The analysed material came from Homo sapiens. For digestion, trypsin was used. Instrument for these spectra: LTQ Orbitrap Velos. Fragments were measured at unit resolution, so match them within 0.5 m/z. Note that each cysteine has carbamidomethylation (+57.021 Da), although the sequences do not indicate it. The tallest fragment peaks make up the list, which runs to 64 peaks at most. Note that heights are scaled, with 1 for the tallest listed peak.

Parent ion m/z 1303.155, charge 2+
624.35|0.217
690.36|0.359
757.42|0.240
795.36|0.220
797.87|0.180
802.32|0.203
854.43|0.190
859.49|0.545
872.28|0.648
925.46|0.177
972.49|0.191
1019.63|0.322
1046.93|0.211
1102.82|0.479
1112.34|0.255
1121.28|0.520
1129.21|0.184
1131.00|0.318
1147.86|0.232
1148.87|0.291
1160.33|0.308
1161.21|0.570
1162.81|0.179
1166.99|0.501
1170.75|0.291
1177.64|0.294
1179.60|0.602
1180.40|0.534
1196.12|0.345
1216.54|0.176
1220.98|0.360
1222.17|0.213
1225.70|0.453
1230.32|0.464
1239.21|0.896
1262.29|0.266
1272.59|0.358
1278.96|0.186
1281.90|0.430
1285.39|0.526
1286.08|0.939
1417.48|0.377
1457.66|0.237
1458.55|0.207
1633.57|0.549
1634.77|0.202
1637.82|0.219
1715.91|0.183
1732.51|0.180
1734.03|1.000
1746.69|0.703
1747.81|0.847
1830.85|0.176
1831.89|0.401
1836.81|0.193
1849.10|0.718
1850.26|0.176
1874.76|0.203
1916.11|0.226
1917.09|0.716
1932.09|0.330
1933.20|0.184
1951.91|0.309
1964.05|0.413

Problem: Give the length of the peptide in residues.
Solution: 25 residues in total.

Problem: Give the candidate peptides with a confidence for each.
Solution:
- VGELKDDDFERISELGAGNGGVVTK (90%)

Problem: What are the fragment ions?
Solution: 802.32 (y9) | 859.49 (y10) | 972.49 (y11) | 1457.66 (y15) | 1734.03 (y17) | 1849.10 (y18) | 925.46 (y18²⁺) | 1964.05 (y19) | 757.42 (b7) | 872.28 (b8) | 1019.63 (b9) | 1417.48 (b12) | 1633.57 (b14) | 1746.69 (b15) | 1874.76 (b17) | 1179.60 (b23²⁺) | 1230.32 (b24²⁺) | 1715.91 (y17-H2O) | 1830.85 (y18-H2O) | 624.35 (b6-H2O) | 854.43 (b8-H2O) | 1458.55 (y15 isotope) | 1634.77 (b14 isotope) | 1747.81 (b15 isotope) | 1850.26 (y18 isotope)

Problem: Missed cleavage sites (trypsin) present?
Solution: The count is 2, after K5 and R11.

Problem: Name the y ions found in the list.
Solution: y9, y10, y11, y15, y17, y18 and y19.

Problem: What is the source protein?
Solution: Dual specificity mitogen-activated protein kinase kinase 2 (MAP2K2, P36507), residues 64 to 88.